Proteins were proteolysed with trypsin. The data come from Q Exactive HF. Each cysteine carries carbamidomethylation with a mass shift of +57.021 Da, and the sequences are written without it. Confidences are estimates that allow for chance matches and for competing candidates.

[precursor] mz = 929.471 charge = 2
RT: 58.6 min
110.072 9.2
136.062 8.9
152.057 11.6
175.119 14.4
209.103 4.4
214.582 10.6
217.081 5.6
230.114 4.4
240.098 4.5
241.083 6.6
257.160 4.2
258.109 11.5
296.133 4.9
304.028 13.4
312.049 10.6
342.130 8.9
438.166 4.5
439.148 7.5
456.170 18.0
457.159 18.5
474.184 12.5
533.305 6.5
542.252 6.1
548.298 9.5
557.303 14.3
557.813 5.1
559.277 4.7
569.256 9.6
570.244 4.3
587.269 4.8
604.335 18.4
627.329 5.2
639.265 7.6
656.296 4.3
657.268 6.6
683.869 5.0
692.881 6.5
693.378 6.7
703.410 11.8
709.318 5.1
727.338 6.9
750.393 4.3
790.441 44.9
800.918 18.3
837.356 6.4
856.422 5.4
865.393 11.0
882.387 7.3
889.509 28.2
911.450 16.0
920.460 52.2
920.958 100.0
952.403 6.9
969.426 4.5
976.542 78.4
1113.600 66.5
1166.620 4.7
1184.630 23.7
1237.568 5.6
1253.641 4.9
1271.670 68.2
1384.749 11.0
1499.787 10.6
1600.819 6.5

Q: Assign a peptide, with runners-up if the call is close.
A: QETDISAHSVSVASTAVR (prob. 0.99)

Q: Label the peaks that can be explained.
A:
175.119 → y1
533.305 → y5
604.335 → y6
703.410 → y7
790.441 → y8
889.509 → y9
976.542 → y10
1113.600 → y11
557.303 → y11²⁺
1184.630 → y12
1271.670 → y13
1384.749 → y14
692.881 → y14²⁺
1499.787 → y15
750.393 → y15²⁺
1600.819 → y16
800.918 → y16²⁺
258.109 → b2
474.184 → b4
587.269 → b5
882.387 → b8
969.426 → b9
257.160 → y2-NH3
548.298 → y11-H2O²⁺
1166.620 → y12-H2O
627.329 → y13-H2O²⁺
683.869 → y14-H2O²⁺
240.098 → b2-H2O
241.083 → b2-NH3
342.130 → b3-NH3
456.170 → b4-H2O
457.159 → b4-NH3
569.256 → b5-H2O
570.244 → b5-NH3
657.268 → b6-NH3
952.403 → b9-NH3
1237.568 → b12-NH3
230.114 → a2
920.460 → precursor-H2O²⁺
920.958 → precursor-NH3²⁺
209.103 → internal AH
217.081 → internal TD
296.133 → internal SAH
110.072 → immonium H
693.378 → y14²⁺+i

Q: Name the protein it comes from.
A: Glutamyl-tRNA reductase (hemA, A0AAI8MMI0), residues 162 to 179.

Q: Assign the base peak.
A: Identity of m/z 920.958: precursor-NH3²⁺ - the whole peptide after loss of ammonia.